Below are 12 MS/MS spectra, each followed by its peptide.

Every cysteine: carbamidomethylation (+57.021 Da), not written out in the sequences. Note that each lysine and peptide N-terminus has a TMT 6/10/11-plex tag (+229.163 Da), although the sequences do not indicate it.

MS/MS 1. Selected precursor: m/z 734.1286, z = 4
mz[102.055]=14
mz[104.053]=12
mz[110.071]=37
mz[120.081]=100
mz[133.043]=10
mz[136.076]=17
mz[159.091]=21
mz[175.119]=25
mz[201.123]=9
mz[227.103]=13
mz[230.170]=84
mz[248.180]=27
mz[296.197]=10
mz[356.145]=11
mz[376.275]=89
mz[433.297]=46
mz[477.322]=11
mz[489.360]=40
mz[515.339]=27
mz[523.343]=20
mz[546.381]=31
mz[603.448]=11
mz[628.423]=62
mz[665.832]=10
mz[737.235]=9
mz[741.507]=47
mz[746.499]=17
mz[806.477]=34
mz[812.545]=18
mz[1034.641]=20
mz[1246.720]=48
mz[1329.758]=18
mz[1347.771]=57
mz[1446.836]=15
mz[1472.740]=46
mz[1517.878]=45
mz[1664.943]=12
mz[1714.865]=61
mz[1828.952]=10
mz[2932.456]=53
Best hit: TLALLAFDSPEESPFGDLLHTM[Oxidation]QR (prob. 0.90)
Formula: C128[13C]4H206N31[15N]O41S | Source protein: Glucose-induced degradation protein 8 homolog (GID8, Q9NWU2) | Position in protein: 146-169 | Taxon: Homo sapiens
Identified fragments:
* 120.081 = F immonium
* 230.170 = tag ion
* 628.423 = b4
* 741.507 = b5
* 110.071 = H immonium
* 515.339 = b3
* 175.119 = y1
* 812.545 = b6
* 102.055 = E immonium
* 104.053 = M immonium
* 356.145 = internal PEE
* 665.832 = y11^2

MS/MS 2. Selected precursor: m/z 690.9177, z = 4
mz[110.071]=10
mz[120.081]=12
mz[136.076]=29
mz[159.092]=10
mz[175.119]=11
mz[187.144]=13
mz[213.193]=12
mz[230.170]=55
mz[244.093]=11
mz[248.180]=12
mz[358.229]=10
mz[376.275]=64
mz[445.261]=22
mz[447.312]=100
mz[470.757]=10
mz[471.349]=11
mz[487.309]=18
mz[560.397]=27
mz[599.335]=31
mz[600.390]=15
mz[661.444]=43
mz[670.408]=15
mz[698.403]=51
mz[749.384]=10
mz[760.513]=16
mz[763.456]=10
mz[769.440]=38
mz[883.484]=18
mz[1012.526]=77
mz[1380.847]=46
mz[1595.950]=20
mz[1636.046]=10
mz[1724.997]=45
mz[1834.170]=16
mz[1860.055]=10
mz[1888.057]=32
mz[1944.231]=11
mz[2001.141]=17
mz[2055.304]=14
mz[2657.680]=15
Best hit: QSPGVANELLKEYLVTLAK (prob. 0.99)
Formula: C118[13C]12H217N26[15N]3O35 | Source protein: NBAS subunit of NRZ tethering complex (NBAS, A2RRP1) | Position in protein: 945-963 | Taxon: Homo sapiens
Identified fragments:
* 447.312 = y2
* 1012.526 = b8
* 376.275 = y1
* 230.170 = tag ion
* 698.403 = b5
* 1724.997 = b12
* 661.444 = y4
* 769.440 = b6
* 1888.057 = b13
* 599.335 = b4
* 136.076 = Y immonium
* 560.397 = y3
* 445.261 = b2
* 1595.950 = b11
* 487.309 = internal KE
* 883.484 = b7
* 2001.141 = b14
* 760.513 = y5
* 670.408 = a5
* 600.390 = internal LKE
* 244.093 = internal NE
* 471.349 = internal LK
* 1636.046 = y10
* 763.456 = internal LKEY
* 1860.055 = a13
* 358.229 = b1

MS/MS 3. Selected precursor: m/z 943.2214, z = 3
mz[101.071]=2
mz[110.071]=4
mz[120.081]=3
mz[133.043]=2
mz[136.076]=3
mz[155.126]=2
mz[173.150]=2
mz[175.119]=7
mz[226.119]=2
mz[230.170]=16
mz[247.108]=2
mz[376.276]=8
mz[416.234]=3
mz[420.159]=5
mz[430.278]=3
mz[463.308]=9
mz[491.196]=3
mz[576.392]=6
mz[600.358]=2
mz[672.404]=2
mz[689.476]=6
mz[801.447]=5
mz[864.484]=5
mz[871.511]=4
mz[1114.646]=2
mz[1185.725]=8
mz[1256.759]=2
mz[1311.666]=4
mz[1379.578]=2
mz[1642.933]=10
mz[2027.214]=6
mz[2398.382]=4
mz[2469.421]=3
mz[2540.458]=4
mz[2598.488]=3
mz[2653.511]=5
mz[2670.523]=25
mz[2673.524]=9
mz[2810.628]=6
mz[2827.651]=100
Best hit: GELALKDAQAKVDELEAALR (prob. 0.99)
Formula: C116[13C]12H218N29[15N]3O38 | Source protein: Keratin, type II cytoskeletal 78 (KRT78, Q8N1N4) | Position in protein: 364-383 | Taxon: Homo sapiens
Identified fragments:
* 2827.651 = p
* 230.170 = tag ion
* 1642.933 = y13
* 1185.725 = b7
* 175.119 = y1
* 2027.214 = b13
* 801.447 = y7
* 2540.458 = b18
* 2398.382 = b16
* 430.278 = y4
* 2469.421 = b17
* 416.234 = b2
* 672.404 = y6
* 1256.759 = b8
* 101.071 = Q immonium
* 600.358 = b4
* 1114.646 = y16^2

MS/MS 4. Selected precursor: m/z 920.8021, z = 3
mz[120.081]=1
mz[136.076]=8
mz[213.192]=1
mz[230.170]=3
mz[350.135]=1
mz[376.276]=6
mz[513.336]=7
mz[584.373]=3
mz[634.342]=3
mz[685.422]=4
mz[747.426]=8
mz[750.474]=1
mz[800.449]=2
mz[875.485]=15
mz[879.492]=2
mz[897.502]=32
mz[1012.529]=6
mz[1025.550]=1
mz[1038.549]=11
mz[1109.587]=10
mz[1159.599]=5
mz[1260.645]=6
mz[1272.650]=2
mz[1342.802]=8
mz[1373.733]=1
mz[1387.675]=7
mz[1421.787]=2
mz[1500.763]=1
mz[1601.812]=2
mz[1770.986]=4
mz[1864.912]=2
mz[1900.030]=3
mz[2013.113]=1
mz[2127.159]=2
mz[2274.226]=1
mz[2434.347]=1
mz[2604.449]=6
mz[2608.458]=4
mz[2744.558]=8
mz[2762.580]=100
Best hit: EQFLQYAYDITFDPDTAHK (prob. 0.99)
Formula: C122[13C]8H188N26[15N]2O38 | Source protein: Tripartite motif-containing protein 16 (TRIM16, O95361) | Position in protein: 366-384 | Taxon: Homo sapiens
Identified fragments:
* 897.502 = y6
* 875.485 = b5
* 1038.549 = b6
* 1109.587 = b7
* 747.426 = b4
* 136.076 = Y immonium
* 1387.675 = b9
* 513.336 = y2
* 376.276 = y1
* 1012.529 = y7
* 1260.645 = y9
* 1159.599 = y8
* 685.422 = y4
* 634.342 = b3
* 230.170 = tag ion
* 584.373 = y3
* 1272.650 = b8
* 800.449 = y5
* 1601.812 = b11
* 879.492 = y6-H2O
* 350.135 = internal AYD
* 1373.733 = y10
* 1500.763 = b10
* 120.081 = F immonium

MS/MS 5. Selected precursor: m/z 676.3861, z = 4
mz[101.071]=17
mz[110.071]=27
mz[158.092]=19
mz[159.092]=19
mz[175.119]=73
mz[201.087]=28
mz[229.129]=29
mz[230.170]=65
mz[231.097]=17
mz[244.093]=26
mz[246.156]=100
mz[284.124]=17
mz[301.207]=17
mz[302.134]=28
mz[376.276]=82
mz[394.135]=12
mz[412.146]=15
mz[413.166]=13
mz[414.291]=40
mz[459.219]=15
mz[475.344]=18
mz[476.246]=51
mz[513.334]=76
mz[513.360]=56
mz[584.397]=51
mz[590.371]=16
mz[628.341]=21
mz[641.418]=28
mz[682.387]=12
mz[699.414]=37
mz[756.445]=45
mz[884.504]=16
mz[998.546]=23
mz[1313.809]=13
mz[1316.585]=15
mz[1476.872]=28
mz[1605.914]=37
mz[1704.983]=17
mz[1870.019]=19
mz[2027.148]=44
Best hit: AIVAGDQNVEYKGTVWHK (prob. 0.99)
Formula: C115[13C]12H199N28[15N]3O33 | Source protein: Four and a half LIM domains protein 1 (FHL1, Q13642) | Position in protein: 107-124 | Taxon: Homo sapiens
Identified fragments:
* 376.276 = y1
* 513.334 = y2
* 230.170 = tag ion
* 513.360 = b3
* 584.397 = b4
* 756.445 = b6
* 414.291 = b2
* 699.414 = y3
* 1605.914 = y9
* 641.418 = b5
* 1476.872 = y8
* 110.071 = H immonium
* 244.093 = internal DQ
* 998.546 = b8
* 159.092 = W immonium
* 301.207 = b1
* 1704.983 = y10
* 101.071 = Q immonium
* 884.504 = b7
* 1313.809 = y7
* 682.387 = y3-NH3

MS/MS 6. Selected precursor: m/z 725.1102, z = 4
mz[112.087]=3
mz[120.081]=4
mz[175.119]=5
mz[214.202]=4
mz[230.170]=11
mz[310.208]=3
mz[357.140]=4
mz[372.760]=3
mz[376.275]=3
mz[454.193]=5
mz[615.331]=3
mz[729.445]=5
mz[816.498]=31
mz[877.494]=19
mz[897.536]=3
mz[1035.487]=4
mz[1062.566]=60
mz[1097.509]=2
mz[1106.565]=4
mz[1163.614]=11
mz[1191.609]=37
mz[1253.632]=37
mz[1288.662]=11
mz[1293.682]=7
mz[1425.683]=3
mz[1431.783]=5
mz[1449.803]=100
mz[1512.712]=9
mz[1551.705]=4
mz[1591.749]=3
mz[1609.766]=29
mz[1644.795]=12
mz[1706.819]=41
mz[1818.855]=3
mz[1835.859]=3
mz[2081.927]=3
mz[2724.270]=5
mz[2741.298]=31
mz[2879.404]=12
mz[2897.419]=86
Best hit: KNDMDEPPSGDFGGDEEKSR (prob. 0.99)
Formula: C113[13C]12H196N29[15N]3O44S | Source protein: Chromodomain-helicase-DNA-binding protein 4 (CHD4, Q14839) | Position in protein: 577-596 | Taxon: Homo sapiens
Identified fragments:
* 2897.419 = p
* 1062.566 = b5
* 1706.819 = y14
* 1191.609 = b6
* 1253.632 = y9
* 816.498 = b3
* 1609.766 = y13
* 877.494 = y5
* 1644.795 = b11
* 1163.614 = a6
* 230.170 = tag ion
* 1288.662 = b7
* 1512.712 = y12
* 454.193 = internal PPSGD
* 175.119 = y1
* 357.140 = internal PSGD
* 120.081 = F immonium
* 1106.565 = y8
* 2081.927 = y17
* 1835.859 = y15
* 1591.749 = y13-H2O
* 310.208 = y3^2
* 112.087 = R-NH3 immonium
* 1425.683 = y11

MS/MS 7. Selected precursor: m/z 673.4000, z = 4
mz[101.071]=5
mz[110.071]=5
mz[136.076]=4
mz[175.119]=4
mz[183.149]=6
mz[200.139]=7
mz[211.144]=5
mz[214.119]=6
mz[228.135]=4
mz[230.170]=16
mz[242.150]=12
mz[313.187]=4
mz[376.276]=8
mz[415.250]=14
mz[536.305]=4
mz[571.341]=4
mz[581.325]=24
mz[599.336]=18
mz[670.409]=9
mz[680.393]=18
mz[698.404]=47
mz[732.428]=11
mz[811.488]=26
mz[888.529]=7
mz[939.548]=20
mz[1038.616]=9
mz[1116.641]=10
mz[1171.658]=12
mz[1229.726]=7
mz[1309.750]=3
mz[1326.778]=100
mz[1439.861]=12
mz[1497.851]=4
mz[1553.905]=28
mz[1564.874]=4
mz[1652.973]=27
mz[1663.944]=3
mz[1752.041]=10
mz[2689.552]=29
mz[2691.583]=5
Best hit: GQPSVLQVVNLPIVERPVCK (prob. 0.99)
Formula: C115[13C]8H210N30[15N]2O32S | Source protein: Prothrombin (F2, P00734) | Position in protein: 518-537 | Taxon: Homo sapiens
Identified fragments:
* 1326.778 = y9
* 698.404 = b5
* 1553.905 = y11
* 1652.973 = y12
* 811.488 = b6
* 581.325 = b4-H2O
* 939.548 = b7
* 599.336 = b4
* 680.393 = b5-H2O
* 230.170 = tag ion
* 415.250 = b2
* 1439.861 = y10
* 242.150 = internal LQ
* 732.428 = y4
* 1116.641 = y7
* 1752.041 = y13
* 670.409 = a5
* 1038.616 = b8
* 376.276 = y1
* 888.529 = y5
* 1229.726 = y8
* 200.139 = internal QV-CO
* 214.119 = internal VN
* 183.149 = internal LP-CO
* 211.144 = internal LP
* 101.071 = Q immonium
* 571.341 = a4
* 313.187 = internal VVN
* 228.135 = internal QV
* 536.305 = y2
* 1309.750 = y9-NH3

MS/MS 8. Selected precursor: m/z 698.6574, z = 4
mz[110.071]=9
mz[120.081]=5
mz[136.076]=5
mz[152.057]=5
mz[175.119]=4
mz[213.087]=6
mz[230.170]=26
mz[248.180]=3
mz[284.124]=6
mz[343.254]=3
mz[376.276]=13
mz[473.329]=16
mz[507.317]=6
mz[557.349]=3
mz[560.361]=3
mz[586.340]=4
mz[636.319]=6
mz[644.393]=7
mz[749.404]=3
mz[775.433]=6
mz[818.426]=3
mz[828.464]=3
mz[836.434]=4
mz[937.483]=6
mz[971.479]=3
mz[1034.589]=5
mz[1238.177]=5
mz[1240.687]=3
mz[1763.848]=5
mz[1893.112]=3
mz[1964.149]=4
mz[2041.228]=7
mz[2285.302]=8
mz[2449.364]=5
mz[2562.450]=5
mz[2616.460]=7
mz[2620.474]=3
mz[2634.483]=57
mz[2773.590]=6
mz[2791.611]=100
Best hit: INELEAALQKKDEDMK (prob. 0.90)
Formula: C111[13C]16H215N25[15N]4O37S | Source protein: Protein Hook homolog 1 (HOOK1, Q9UJC3) | Position in protein: 585-600 | Taxon: Homo sapiens
Identified fragments:
* 2791.611 = p
* 230.170 = tag ion
* 376.276 = y1
* 2285.302 = b14
* 2041.228 = b12
* 507.317 = y2
* 2449.364 = y15
* 586.340 = b3
* 1964.149 = y11
* 1893.112 = y10
* 828.464 = b5
* 343.254 = b1

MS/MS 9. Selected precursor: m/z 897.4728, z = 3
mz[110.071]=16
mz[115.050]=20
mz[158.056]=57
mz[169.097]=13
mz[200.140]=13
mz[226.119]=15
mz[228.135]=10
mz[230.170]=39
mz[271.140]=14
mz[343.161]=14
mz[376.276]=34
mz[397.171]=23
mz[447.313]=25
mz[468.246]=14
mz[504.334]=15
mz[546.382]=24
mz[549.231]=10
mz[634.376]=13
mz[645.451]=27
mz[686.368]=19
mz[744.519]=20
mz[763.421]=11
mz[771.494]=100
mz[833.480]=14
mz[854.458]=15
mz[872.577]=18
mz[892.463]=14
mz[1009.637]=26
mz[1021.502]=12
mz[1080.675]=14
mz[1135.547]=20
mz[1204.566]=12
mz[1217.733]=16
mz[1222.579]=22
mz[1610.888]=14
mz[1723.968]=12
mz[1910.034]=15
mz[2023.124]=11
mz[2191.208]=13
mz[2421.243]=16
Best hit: YLQEEENSPPSDSTIPGIQK (prob. 0.90)
Formula: C112[13C]8H190N26[15N]2O41 | Source protein: Threonylcarbamoyladenosine tRNA methylthiotransferase (CDKAL1, Q5VV42) | Position in protein: 46-65 | Taxon: Homo sapiens
Identified fragments:
* 771.494 = y5
* 230.170 = tag ion
* 376.276 = y1
* 397.171 = internal PPSD
* 1222.579 = b8
* 1135.547 = b7
* 504.334 = y2
* 892.463 = b5
* 634.376 = b3
* 1021.502 = b6
* 1204.566 = b8-H2O
* 763.421 = b4

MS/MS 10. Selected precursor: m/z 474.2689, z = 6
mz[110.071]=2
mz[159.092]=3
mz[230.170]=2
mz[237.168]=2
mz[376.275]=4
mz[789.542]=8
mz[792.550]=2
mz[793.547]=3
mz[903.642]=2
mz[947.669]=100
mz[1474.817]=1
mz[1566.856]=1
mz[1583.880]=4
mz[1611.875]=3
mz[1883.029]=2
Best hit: AHELKEHNGHITGIDWAPK (prob. 0.90)
Formula: C120[13C]12H205N32[15N]3O34 | Source protein: Actin-related protein 2/3 complex subunit 1A (ARPC1A, Q92747) | Position in protein: 45-63 | Taxon: Homo sapiens
Identified fragments:
* 1583.880 = a10
* 376.275 = y1
* 1611.875 = b10
* 159.092 = W immonium
* 110.071 = H immonium
* 230.170 = tag ion
* 237.168 = y2^2
* 1883.029 = b13
* 1474.817 = b9

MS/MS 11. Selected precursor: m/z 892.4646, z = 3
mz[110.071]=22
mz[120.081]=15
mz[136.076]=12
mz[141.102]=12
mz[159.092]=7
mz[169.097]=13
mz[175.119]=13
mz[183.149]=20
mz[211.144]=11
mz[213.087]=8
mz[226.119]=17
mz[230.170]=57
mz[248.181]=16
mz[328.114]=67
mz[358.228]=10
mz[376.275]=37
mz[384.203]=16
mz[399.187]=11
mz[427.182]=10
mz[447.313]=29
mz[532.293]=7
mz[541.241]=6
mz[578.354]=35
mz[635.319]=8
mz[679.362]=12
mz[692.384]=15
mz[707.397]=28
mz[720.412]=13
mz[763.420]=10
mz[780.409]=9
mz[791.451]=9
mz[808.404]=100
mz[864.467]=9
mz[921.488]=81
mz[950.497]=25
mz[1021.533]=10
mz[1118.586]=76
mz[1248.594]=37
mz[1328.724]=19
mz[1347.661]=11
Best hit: QSSFEIPDDVPLPAGWEMAK (prob. 0.99)
Formula: C116[13C]8H189N25[15N]2O36S | Source protein: Transcriptional coactivator YAP1 (YAP1, P46937) | Position in protein: 162-181 | Taxon: Homo sapiens
Identified fragments:
* 808.404 = b5
* 921.488 = b6
* 1118.586 = y8
* 328.114 = internal PDD
* 230.170 = tag ion
* 1248.594 = b9
* 376.275 = y1
* 578.354 = y3
* 447.313 = y2
* 707.397 = y4
* 950.497 = y6
* 183.149 = internal IP-CO
* 1328.724 = y10
* 226.119 = internal PAG
* 120.081 = F immonium
* 169.097 = internal PA
* 679.362 = b4
* 141.102 = internal PA-CO
* 1347.661 = b10
* 211.144 = internal IP
* 427.182 = internal PDDV
* 1021.533 = y7
* 358.228 = b1
* 780.409 = a5
* 213.087 = internal PD
* 532.293 = b3
* 159.092 = W immonium
* 541.241 = internal PAGWE

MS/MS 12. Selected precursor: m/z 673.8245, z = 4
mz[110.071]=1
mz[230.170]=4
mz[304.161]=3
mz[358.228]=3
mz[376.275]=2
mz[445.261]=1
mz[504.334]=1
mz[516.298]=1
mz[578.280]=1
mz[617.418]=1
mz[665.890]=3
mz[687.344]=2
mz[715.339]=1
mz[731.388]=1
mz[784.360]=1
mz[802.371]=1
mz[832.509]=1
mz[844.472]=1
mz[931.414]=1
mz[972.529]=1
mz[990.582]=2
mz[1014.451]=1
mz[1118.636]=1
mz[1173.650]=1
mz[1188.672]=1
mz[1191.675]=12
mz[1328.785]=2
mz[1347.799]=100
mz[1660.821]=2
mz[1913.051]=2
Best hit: CTSHSETPTVDDEEKVDER (prob. 0.90)
Formula: C104[13C]8H180N28[15N]2O44S | Source protein: Supervillin (SVIL, O95425) | Position in protein: 671-689 | Taxon: Homo sapiens
Identified fragments:
* 230.170 = tag ion
* 304.161 = y2
* 1660.821 = y12
* 687.344 = a4
* 715.339 = b4
* 110.071 = H immonium
* 578.280 = b3
* 802.371 = b5
* 1014.451 = b7-H2O
* 784.360 = b5-H2O
* 931.414 = b6

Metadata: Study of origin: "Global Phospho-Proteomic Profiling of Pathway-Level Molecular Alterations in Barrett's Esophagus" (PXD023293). The sample was obtained from Homo sapiens. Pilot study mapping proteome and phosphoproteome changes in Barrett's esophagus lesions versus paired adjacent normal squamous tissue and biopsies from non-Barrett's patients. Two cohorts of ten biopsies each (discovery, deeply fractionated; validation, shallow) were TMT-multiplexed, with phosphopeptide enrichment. The proteins had been digested by trypsin. The spectra were recorded on Q Exactive HF-X. The peak lists were processed by MaxQuant, which moves fragments of known charge to their 1+ m/z.